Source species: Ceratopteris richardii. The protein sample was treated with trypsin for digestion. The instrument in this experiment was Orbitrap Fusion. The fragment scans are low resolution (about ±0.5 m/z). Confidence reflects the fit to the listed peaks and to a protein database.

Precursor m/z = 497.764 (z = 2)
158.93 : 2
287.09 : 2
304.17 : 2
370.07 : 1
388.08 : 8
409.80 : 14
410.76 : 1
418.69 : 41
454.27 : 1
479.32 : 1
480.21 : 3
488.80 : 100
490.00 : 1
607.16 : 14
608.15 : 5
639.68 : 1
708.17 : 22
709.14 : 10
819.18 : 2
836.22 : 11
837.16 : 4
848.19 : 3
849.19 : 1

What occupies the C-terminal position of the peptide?
K, lysine.

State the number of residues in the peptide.
9 residues in total.

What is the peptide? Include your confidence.
SAQTPSYLK (confidence 99%)

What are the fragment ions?
b2 (158.93), b3 (287.09), y5(2+) (304.17), b4 (388.08), y7-H2O(2+) (409.80), y7(2+) (418.69), prec-H2O(2+) (488.80), y5 (607.16), y5 13C (608.15), y6 (708.17), y6 13C (709.14), y7 (836.22), y7 13C (837.16), b8 (848.19), b8 13C (849.19)

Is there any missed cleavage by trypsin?
No, none.